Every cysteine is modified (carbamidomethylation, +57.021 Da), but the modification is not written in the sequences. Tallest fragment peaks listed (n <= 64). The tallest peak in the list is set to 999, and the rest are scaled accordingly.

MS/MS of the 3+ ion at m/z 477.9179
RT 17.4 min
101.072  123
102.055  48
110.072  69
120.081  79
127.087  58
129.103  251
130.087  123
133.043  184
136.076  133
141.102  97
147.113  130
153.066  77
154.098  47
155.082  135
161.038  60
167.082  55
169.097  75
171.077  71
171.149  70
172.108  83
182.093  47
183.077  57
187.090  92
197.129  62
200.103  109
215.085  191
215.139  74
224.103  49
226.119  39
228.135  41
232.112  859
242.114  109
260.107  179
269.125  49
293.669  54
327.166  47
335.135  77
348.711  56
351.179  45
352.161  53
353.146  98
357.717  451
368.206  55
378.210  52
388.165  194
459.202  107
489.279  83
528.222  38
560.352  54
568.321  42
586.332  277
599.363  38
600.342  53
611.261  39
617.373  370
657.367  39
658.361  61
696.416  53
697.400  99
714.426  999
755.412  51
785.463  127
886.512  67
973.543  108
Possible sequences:
  CVQASTAPGGRLSK [99%]
Share of listed intensity explained: 70% | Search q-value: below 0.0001 | Protein: NADH dehydrogenase [ubiquinone] 1 alpha subcomplex assembly factor 8 (Ndufaf8, A2AMZ4) | Taxon: Mus musculus | Neutral mass: 1430.732 Da
Matched peaks:
101.072  123 Q immonium
102.055  48 unknown
110.072  69 unknown
120.081  79 unknown
127.087  58 PG-CO internal
129.103  251 y1-H2O
130.087  123 y1-NH3
133.043  184 a1
136.076  133 unknown
141.102  97 AP-CO internal
147.113  130 y1
153.066  77 unknown
154.098  47 unknown
155.082  135 PG internal
161.038  60 unknown
167.082  55 unknown
169.097  75 AP internal
171.077  71 unknown
171.149  70 unknown
172.108  83 QA-CO internal
182.093  47 unknown
183.077  57 unknown
187.090  92 unknown
197.129  62 unknown
200.103  109 QA internal
215.085  191 unknown
215.139  74 unknown
224.103  49 unknown
226.119  39 APG internal
228.135  41 VQ internal
232.112  859 a2
242.114  109 unknown
260.107  179 b2
269.125  49 unknown
293.669  54 unknown
327.166  47 TAPG internal
335.135  77 unknown
348.711  56 y7-H2O++
351.179  45 unknown
352.161  53 unknown
353.146  98 unknown
357.717  451 y7++
368.206  55 PGGR internal
378.210  52 unknown
388.165  194 b3
459.202  107 b4
489.279  83 unknown
528.222  38 b5-H2O
560.352  54 y5
568.321  42 PGGRLS internal
586.332  277 unknown
599.363  38 y6-H2O
600.342  53 y6-NH3
611.261  39 unknown
617.373  370 y6
657.367  39 unknown
658.361  61 unknown
696.416  53 y7-H2O
697.400  99 y7-NH3
714.426  999 y7
755.412  51 unknown
785.463  127 y8
886.512  67 y9
973.543  108 y10

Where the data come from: The sample comes from Mus musculus. Recorded for this sample: fraction: SAX fraction pH 11. Proteins were cut into peptides with trypsin. Note that fragmentation was by HCD.